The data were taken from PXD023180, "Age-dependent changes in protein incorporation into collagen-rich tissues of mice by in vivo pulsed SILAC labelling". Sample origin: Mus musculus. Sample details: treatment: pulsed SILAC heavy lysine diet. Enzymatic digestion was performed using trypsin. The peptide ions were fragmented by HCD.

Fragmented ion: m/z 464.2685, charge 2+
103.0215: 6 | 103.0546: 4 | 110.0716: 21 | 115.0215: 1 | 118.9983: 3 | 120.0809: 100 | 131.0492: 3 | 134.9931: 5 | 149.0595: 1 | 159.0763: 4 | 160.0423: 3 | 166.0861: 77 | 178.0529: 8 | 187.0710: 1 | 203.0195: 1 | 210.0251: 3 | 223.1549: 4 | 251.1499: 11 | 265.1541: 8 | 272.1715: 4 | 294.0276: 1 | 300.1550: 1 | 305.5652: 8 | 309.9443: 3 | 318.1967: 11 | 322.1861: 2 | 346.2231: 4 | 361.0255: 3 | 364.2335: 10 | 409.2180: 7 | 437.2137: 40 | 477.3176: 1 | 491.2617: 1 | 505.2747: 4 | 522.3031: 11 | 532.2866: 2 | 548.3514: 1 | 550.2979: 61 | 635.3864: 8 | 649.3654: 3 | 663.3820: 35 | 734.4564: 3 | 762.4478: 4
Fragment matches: 110.0716 immonium H, 120.0809 immonium F, 159.0763 a2, 166.0861 y1, 187.0710 b2, 223.1549 int. LH-CO, 251.1499 int. LH, 265.1541 y2, 300.1550 b3, 322.1861 int. ALH, 364.2335 int. LHL, 409.2180 a4, 437.2137 b4, 477.3176 int. LHLL, 522.3031 a5, 532.2866 b5-H2O, 550.2979 b5, 635.3864 a6, 663.3820 b6, 734.4564 a7, 762.4478 b7
Putative peptide: DALHLLVF
ID confidence: almost certain
Modified residues: none
Molecular formula: C45H70N10O11
Theoretical neutral mass: 926.5226 Da
Precursor mass error: -0.1 ppm
Share of listed intensity explained: 83%
Bond coverage: 6 of 7
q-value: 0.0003
Protein match: Integrin beta-5 (Itgb5, O70309)
Location: 268-275
Residues the ladder does not order: D1-A2